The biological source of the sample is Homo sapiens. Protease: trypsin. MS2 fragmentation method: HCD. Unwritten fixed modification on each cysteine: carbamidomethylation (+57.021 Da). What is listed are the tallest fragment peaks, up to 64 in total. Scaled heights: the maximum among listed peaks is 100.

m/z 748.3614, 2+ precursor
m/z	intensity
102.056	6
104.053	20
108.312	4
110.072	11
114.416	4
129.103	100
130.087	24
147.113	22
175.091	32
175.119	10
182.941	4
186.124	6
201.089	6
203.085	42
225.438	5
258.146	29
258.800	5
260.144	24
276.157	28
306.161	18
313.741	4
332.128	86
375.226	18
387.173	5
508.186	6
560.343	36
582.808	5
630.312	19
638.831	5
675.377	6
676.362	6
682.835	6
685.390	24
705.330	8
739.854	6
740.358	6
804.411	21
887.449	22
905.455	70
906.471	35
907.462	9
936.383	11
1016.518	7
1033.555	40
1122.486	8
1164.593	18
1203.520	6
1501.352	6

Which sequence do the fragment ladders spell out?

The precursor ion (m/z 748.3614, charge 2+) has a neutral mass of 1494.708 Da.

y series | from C-terminus | start H2O + H+ (19.018):
y1 147.113: +128.095 = K
y2 276.157: +129.044 = E
y3 375.226: +99.069 = V
y5 560.343: +185.117 = a gap that could be G + K
y6 675.377: +115.034 = D
y7 804.411: +129.034 = E
y8 905.455: +101.044 = T
y9 1033.555: +128.100 = K
y10 1164.593: +131.038 = M
From the final y ion to the whole peptide (MH+): 331.12 = unidentified residues

b ladder (N-terminus first), start = proton (1.007):
b2 203.085: +202.078 = a gap that could be A + M, or D + S, or T + T
b3 332.128: +129.043 = E
b ion 936.383: +604.255 = unidentified residues

Sequence with mass gaps: <202.078>EMKTED<185.117>VEK.

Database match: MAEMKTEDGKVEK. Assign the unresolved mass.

202.078: MA, 202.078 by calculation
185.117: GK, 185.116 by calculation
Whole peptide: calculated 1494.706 Da, measured 1494.708.

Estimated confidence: 99%
Peak annotations: 102.056 [imm(E)] | 104.053 [imm(M)] | 129.103 [y1-H2O] | 130.087 [y1-NH3] | 147.113 [y1] | 175.091 [a2] | 186.124 [int GK] | 201.089 [int AE] | 203.085 [b2] | 258.146 [y2-H2O] | 260.144 [int MK] | 276.157 [y2] | 332.128 [b3] | 375.226 [y3] | 560.343 [y5] | 582.808 [y10(2+)] | 675.377 [y6] | 682.835 [y12(2+)] | 739.854 [p-NH3(2+)] | 740.358 [p-NH3(2+) 13C] | 804.411 [y7] | 887.449 [y8-H2O] | 905.455 [y8] | 936.383 [b8] | 1016.518 [y9-NH3] | 1033.555 [y9] | 1164.593 [y10]